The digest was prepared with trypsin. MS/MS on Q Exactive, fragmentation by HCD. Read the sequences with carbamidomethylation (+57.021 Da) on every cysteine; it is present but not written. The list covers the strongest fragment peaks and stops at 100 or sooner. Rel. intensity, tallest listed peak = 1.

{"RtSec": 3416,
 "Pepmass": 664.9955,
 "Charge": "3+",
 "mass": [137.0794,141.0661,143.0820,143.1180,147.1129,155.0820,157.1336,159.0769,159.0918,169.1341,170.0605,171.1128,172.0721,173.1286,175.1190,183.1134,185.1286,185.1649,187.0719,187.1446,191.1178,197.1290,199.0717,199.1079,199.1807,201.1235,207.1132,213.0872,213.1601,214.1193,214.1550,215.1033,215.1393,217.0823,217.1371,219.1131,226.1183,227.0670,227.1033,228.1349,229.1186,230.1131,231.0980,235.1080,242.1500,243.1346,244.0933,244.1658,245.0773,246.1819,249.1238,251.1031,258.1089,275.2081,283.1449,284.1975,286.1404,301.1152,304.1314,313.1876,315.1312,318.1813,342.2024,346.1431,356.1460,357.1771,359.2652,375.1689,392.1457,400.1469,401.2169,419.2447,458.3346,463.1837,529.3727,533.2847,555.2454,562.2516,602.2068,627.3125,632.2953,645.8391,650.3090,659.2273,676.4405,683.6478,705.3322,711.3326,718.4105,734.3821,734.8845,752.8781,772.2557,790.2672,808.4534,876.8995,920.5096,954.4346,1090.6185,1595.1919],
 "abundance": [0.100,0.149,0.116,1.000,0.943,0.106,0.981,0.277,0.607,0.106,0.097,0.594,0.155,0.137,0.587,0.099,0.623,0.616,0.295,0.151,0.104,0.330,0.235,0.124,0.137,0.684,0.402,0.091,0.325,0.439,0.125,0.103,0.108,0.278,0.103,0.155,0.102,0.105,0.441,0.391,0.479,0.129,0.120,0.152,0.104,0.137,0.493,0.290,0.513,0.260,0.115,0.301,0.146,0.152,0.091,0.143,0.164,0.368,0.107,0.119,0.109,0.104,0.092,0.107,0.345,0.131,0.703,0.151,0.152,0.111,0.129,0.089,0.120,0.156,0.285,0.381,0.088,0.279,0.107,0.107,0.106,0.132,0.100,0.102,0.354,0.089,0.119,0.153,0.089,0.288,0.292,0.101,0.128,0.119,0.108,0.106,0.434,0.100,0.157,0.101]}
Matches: {"AGDADGDGMIGIDEFAVLVK": "very high"}
PTMs: none
Formula: C86H137N21O31S
Calculated monoisotopic mass: 1991.9510 Da
Intensity explained: 18%
Bonds covered: 13 of 19
Stretches of unproven order: A1-D3, D5-D7, G11-I12, D13-E14
Peaks accounted for: 147.1129 = y1+, 359.2652 = y3+, 244.0933 = b3+, 920.5096 = y8+, 676.4405 = y6+, 529.3727 = y5+, 246.1819 = y2+, 1090.6185 = y10+, 772.2557 = b9-H2O+, 458.3346 = y4+, 790.2672 = b9+, 315.1312 = b4+, 602.2068 = b7+, 659.2273 = b8+